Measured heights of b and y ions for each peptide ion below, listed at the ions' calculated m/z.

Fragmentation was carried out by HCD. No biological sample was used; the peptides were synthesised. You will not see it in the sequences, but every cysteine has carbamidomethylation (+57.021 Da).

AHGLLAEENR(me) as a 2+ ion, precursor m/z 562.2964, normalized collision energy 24
> mz 189.1346, RelativeIntensity 20, id y1
> mz 209.1033, RelativeIntensity 760, id b2
> mz 266.1248, RelativeIntensity 180, id b3
> mz 303.1775, RelativeIntensity 90, id y2
> mz 379.2088, RelativeIntensity 240, id b4
> mz 432.2201, RelativeIntensity 50, id y3
> mz 492.2929, RelativeIntensity 230, id b5
> mz 526.7778, RelativeIntensity 430, id y9^2+
> mz 561.2627, RelativeIntensity 120, id y4
> mz 563.3300, RelativeIntensity 90, id b6
> mz 632.2998, RelativeIntensity 350, id y5
> mz 692.3726, RelativeIntensity 30, id b7
> mz 745.3839, RelativeIntensity 360, id y6
> mz 821.4152, RelativeIntensity 50, id b8
> mz 858.4680, RelativeIntensity 110, id y7
> mz 915.4894, RelativeIntensity 1000, id y8
> mz 935.4581, RelativeIntensity 10, id b9

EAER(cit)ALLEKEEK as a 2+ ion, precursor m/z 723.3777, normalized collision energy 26
> mz 147.1128, RelativeIntensity 230, id y1
> mz 201.0870, RelativeIntensity 120, id b2
> mz 276.1554, RelativeIntensity 460, id y2
> mz 330.1296, RelativeIntensity 170, id b3
> mz 405.1980, RelativeIntensity 130, id y3
> mz 480.2740, RelativeIntensity 20, id y8^2+
> mz 487.2147, RelativeIntensity 60, id b4
> mz 533.2930, RelativeIntensity 350, id y4
> mz 558.2518, RelativeIntensity 100, id b5
> mz 558.8166, RelativeIntensity 220, id y9^2+
> mz 585.8037, RelativeIntensity 20, id b10^2+
> mz 623.3379, RelativeIntensity 420, id y10^2+
> mz 658.8564, RelativeIntensity 200, id y11^2+
> mz 662.3356, RelativeIntensity 400, id y5
> mz 671.3359, RelativeIntensity 90, id b6
> mz 775.4196, RelativeIntensity 540, id y6
> mz 784.4199, RelativeIntensity 50, id b7
> mz 888.5037, RelativeIntensity 540, id y7
> mz 913.4625, RelativeIntensity 60, id b8
> mz 959.5408, RelativeIntensity 1000, id y8
> mz 1116.6259, RelativeIntensity 90, id y9
> mz 1170.6001, RelativeIntensity 160, id b10
> mz 1245.6685, RelativeIntensity 40, id y10
> mz 1299.6427, RelativeIntensity 130, id b11

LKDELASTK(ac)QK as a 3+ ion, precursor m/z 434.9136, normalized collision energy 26
> mz 147.1128, RelativeIntensity 70, id y1
> mz 242.1863, RelativeIntensity 50, id b2
> mz 243.6316, RelativeIntensity 10, id b4^2+
> mz 273.6659, RelativeIntensity 60, id y4^2+
> mz 275.1714, RelativeIntensity 130, id y2
> mz 300.1736, RelativeIntensity 70, id b5^2+
> mz 317.1819, RelativeIntensity 120, id y5^2+
> mz 335.6921, RelativeIntensity 30, id b6^2+
> mz 352.7005, RelativeIntensity 10, id y6^2+
> mz 357.2133, RelativeIntensity 40, id b3
> mz 445.2769, RelativeIntensity 340, id y3
> mz 486.2558, RelativeIntensity 230, id b4
> mz 546.3246, RelativeIntensity 390, id y4
> mz 595.3248, RelativeIntensity 70, id y10^2+
> mz 599.3399, RelativeIntensity 380, id b5
> mz 633.3566, RelativeIntensity 1000, id y5
> mz 670.3770, RelativeIntensity 140, id b6
> mz 704.3937, RelativeIntensity 240, id y6
> mz 757.4091, RelativeIntensity 30, id b7

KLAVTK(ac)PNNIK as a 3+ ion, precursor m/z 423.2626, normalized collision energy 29
> mz 147.1128, RelativeIntensity 70, id y1
> mz 242.1863, RelativeIntensity 30, id b2
> mz 260.1969, RelativeIntensity 20, id y2
> mz 293.1714, RelativeIntensity 220, id y5^2+
> mz 313.2234, RelativeIntensity 50, id b3
> mz 342.2262, RelativeIntensity 10, id b6^2+
> mz 374.2398, RelativeIntensity 80, id y3
> mz 412.2918, RelativeIntensity 160, id b4
> mz 488.2827, RelativeIntensity 110, id y4
> mz 513.3395, RelativeIntensity 110, id b5
> mz 585.3355, RelativeIntensity 1000, id y5
> mz 683.4450, RelativeIntensity 40, id b6
> mz 755.4410, RelativeIntensity 30, id y6

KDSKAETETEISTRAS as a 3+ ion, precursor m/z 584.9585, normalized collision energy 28
> mz 317.6796, RelativeIntensity 80, id y6^2+
> mz 432.7247, RelativeIntensity 80, id y8^2+
> mz 434.2358, RelativeIntensity 160, id y4
> mz 445.2167, RelativeIntensity 200, id b8^2+
> mz 495.7405, RelativeIntensity 160, id b9^2+
> mz 521.2678, RelativeIntensity 1000, id y5
> mz 560.2618, RelativeIntensity 480, id b10^2+
> mz 616.8039, RelativeIntensity 240, id b11^2+
> mz 634.3519, RelativeIntensity 600, id y6
> mz 659.3359, RelativeIntensity 80, id b6
> mz 660.3199, RelativeIntensity 80, id b12^2+
> mz 755.3732, RelativeIntensity 80, id y14^2+
> mz 763.3945, RelativeIntensity 280, id y7
> mz 812.8867, RelativeIntensity 240, id y15^2+
> mz 864.4421, RelativeIntensity 200, id y8
> mz 889.4261, RelativeIntensity 120, id b8
> mz 1119.5165, RelativeIntensity 80, id b10

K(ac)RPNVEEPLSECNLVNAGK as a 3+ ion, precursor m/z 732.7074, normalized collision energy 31
> mz 147.1128, RelativeIntensity 190, id y1
> mz 204.1343, RelativeIntensity 210, id y2
> mz 275.1714, RelativeIntensity 80, id y3
> mz 327.2139, RelativeIntensity 60, id b2
> mz 383.7140, RelativeIntensity 150, id b6^2+
> mz 389.2143, RelativeIntensity 270, id y4
> mz 438.2238, RelativeIntensity 50, id y8^2+
> mz 448.2352, RelativeIntensity 170, id b7^2+
> mz 488.2827, RelativeIntensity 80, id y5
> mz 538.3096, RelativeIntensity 70, id b4
> mz 601.3668, RelativeIntensity 50, id y6
> mz 637.3780, RelativeIntensity 290, id b5
> mz 651.3295, RelativeIntensity 150, id y12^2+
> mz 766.4206, RelativeIntensity 360, id b6
> mz 875.4404, RelativeIntensity 180, id y8
> mz 895.4632, RelativeIntensity 1000, id b7
> mz 1004.4830, RelativeIntensity 90, id y9
> mz 1091.5150, RelativeIntensity 480, id y10
> mz 1105.6000, RelativeIntensity 80, id b9
> mz 1204.5990, RelativeIntensity 70, id y11
> mz 1301.6519, RelativeIntensity 90, id y12

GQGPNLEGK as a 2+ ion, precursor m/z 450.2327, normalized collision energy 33
> mz 147.1128, RelativeIntensity 160, id y1
> mz 186.0873, RelativeIntensity 400, id b2
> mz 204.1343, RelativeIntensity 390, id y2
> mz 243.1088, RelativeIntensity 80, id b3
> mz 329.1819, RelativeIntensity 130, id y6^2+
> mz 333.1768, RelativeIntensity 250, id y3
> mz 357.6927, RelativeIntensity 40, id y7^2+
> mz 446.2609, RelativeIntensity 230, id y4
> mz 560.3038, RelativeIntensity 160, id y5
> mz 657.3566, RelativeIntensity 280, id y6
> mz 714.3781, RelativeIntensity 1000, id y7

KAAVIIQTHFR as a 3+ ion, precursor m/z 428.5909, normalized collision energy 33
> mz 175.1190, RelativeIntensity 381, id y1
> mz 200.1394, RelativeIntensity 83, id b2
> mz 230.1268, RelativeIntensity 155, id y3^2+
> mz 271.1765, RelativeIntensity 36, id b3
> mz 280.6506, RelativeIntensity 71, id y4^2+
> mz 322.1874, RelativeIntensity 286, id y2
> mz 344.6799, RelativeIntensity 24, id y5^2+
> mz 370.2449, RelativeIntensity 286, id b4
> mz 401.2219, RelativeIntensity 191, id y6^2+
> mz 457.7640, RelativeIntensity 107, id y7^2+
> mz 459.2463, RelativeIntensity 381, id y3
> mz 483.3289, RelativeIntensity 524, id b5
> mz 507.2982, RelativeIntensity 60, id y8^2+
> mz 542.8167, RelativeIntensity 36, id y9^2+
> mz 560.2939, RelativeIntensity 834, id y4
> mz 596.4130, RelativeIntensity 107, id b6
> mz 688.3525, RelativeIntensity 1000, id y5
> mz 801.4366, RelativeIntensity 834, id y6
> mz 914.5207, RelativeIntensity 512, id y7
> mz 1013.5891, RelativeIntensity 24, id y8

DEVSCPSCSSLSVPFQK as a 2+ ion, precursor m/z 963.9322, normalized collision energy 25
> mz 147.1128, RelativeIntensity 20, id y1
> mz 245.0768, RelativeIntensity 110, id b2
> mz 275.1714, RelativeIntensity 20, id y2
> mz 344.1452, RelativeIntensity 130, id b3
> mz 422.2398, RelativeIntensity 20, id y3
> mz 431.1772, RelativeIntensity 60, id b4
> mz 519.2925, RelativeIntensity 1000, id y4
> mz 591.2079, RelativeIntensity 80, id b5
> mz 618.3610, RelativeIntensity 50, id y5
> mz 668.8319, RelativeIntensity 130, id y12^2+
> mz 705.3930, RelativeIntensity 90, id y6
> mz 748.8472, RelativeIntensity 140, id y13^2+
> mz 775.2927, RelativeIntensity 10, id b7
> mz 792.3633, RelativeIntensity 90, id y14^2+
> mz 841.8975, RelativeIntensity 50, id y15^2+
> mz 905.5091, RelativeIntensity 30, id y8
> mz 935.3234, RelativeIntensity 10, id b8
> mz 992.5411, RelativeIntensity 50, id y9
> mz 1022.3553, RelativeIntensity 10, id b9
> mz 1152.5718, RelativeIntensity 20, id y10
> mz 1222.4714, RelativeIntensity 30, id b11
> mz 1239.6038, RelativeIntensity 20, id y11
> mz 1309.5035, RelativeIntensity 20, id b12
> mz 1336.6566, RelativeIntensity 370, id y12
> mz 1408.5719, RelativeIntensity 50, id b13
> mz 1496.6873, RelativeIntensity 30, id y13
> mz 1583.7192, RelativeIntensity 30, id y14

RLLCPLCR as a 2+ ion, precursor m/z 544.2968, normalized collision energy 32
> mz 175.1190, RelativeIntensity 930, id y1
> mz 270.1924, RelativeIntensity 70, id b2
> mz 272.1572, RelativeIntensity 150, id b4^2+
> mz 320.6836, RelativeIntensity 110, id b5^2+
> mz 335.1496, RelativeIntensity 90, id y2
> mz 353.1622, RelativeIntensity 30, id y5^2+
> mz 377.2256, RelativeIntensity 70, id b6^2+
> mz 383.2765, RelativeIntensity 180, id b3
> mz 409.7042, RelativeIntensity 20, id y6^2+
> mz 448.2337, RelativeIntensity 20, id y3
> mz 543.3072, RelativeIntensity 1000, id b4
> mz 545.2864, RelativeIntensity 410, id y4
> mz 640.3599, RelativeIntensity 40, id b5
> mz 705.3171, RelativeIntensity 300, id y5
> mz 753.4440, RelativeIntensity 750, id b6
> mz 818.4011, RelativeIntensity 490, id y6
> mz 913.4747, RelativeIntensity 400, id b7
> mz 931.4852, RelativeIntensity 830, id y7

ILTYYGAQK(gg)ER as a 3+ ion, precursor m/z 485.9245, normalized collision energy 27
> mz 175.1190, RelativeIntensity 130, id y1
> mz 227.1754, RelativeIntensity 470, id b2
> mz 273.6534, RelativeIntensity 20, id y3^2+
> mz 304.1616, RelativeIntensity 250, id y2
> mz 328.2231, RelativeIntensity 70, id b3
> mz 337.6826, RelativeIntensity 50, id y4^2+
> mz 373.2012, RelativeIntensity 90, id y5^2+
> mz 401.7119, RelativeIntensity 90, id y6^2+
> mz 483.2436, RelativeIntensity 990, id y7^2+
> mz 491.2864, RelativeIntensity 20, id b4
> mz 546.2994, RelativeIntensity 490, id y3
> mz 564.7753, RelativeIntensity 340, id y8^2+
> mz 615.2991, RelativeIntensity 470, id y9^2+
> mz 671.8411, RelativeIntensity 180, id y10^2+
> mz 674.3580, RelativeIntensity 410, id y4
> mz 711.3712, RelativeIntensity 40, id b6
> mz 745.3951, RelativeIntensity 250, id y5
> mz 802.4166, RelativeIntensity 1000, id y6
> mz 965.4799, RelativeIntensity 810, id y7
> mz 1128.5432, RelativeIntensity 80, id y8
> mz 1229.5909, RelativeIntensity 10, id y9